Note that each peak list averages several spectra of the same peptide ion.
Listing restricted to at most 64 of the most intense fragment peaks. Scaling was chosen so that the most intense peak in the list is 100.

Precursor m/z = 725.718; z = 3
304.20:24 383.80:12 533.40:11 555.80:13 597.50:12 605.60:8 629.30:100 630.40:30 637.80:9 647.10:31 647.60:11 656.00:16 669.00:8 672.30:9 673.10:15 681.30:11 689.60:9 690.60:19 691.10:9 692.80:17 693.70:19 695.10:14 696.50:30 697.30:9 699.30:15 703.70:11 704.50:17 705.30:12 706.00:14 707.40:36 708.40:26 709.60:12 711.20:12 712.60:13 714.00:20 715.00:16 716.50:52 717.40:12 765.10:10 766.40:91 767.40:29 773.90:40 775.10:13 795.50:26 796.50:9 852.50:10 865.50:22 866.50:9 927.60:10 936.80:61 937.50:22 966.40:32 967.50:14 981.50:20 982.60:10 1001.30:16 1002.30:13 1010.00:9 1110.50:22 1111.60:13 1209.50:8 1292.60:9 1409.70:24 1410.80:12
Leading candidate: RPELTVVGEEVTVHPVEER, probability 99%
Mods: none | Elemental formula: C94H155N27O32 | Theoretical neutral mass: 2174.1331 Da | Explained intensity: 62% | Cleavages seen: 10 of 18 | Protein: Exosome complex component rrp45 (rrp45, O74918) | Taxon: Schizosaccharomyces pombe | Residues the ladder does not order: P2-V7, P15-E17, E18-R19
Labelled peaks:
y2 +ER 304.20
y5 +PVE 629.30
y6 +H 766.40
y6^2 383.80
y7 +V 865.50
y8 +T 966.40
y9^2 +V 533.40
y12^2 +GEE 691.10
y18^2 1010.00
b7 795.50
b8 +G 852.50
b9 +E 981.50
b10 +E 1110.50
b10^2 555.80
b11 +V 1209.50
b11^2 605.60
b12^2 +T 656.00
b13 +V 1409.70
b14^2 +H 773.90
b17^2 +PVE 936.80
b12-H2O^2 647.10
b14-H2O^2 765.10
b17-H2O^2 927.60
b13-H2O^2 or b6 696.50
b18^2 or y18-H2O^2 1001.30
y5 13C 630.40
y6 13C 767.40
b7 13C 796.50
y7 13C 866.50
y8 13C 967.50
b9 13C 982.60
b10 13C 1111.60
b13 13C 1410.80

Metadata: organism=Schizosaccharomyces pombe. Fragmented by CID. Fragments were measured at unit resolution, so match them within 0.5 m/z.